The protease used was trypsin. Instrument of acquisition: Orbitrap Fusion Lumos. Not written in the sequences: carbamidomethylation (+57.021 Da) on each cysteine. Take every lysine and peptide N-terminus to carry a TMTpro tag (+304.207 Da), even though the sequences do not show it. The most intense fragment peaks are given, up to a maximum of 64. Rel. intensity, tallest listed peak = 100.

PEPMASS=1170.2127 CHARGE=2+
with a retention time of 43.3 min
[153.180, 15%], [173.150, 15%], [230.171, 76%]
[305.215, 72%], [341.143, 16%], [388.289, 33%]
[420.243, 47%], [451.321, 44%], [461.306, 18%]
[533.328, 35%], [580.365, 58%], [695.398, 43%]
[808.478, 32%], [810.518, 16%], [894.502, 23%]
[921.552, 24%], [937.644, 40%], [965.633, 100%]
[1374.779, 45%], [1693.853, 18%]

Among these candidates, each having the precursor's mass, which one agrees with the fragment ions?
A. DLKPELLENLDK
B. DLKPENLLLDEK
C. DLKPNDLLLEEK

B
Totals of matched b and y ions: 5 for A, 8 for B and 6 for C.

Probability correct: 99%
Ion assignments: 305.215 (whole tag), 420.243 (b1), 451.321 (y1), 533.328 (b2), 580.365 (y2), 695.398 (y3), 808.478 (y4), 937.644 (a3), 965.633 (b3), 1374.779 (y9)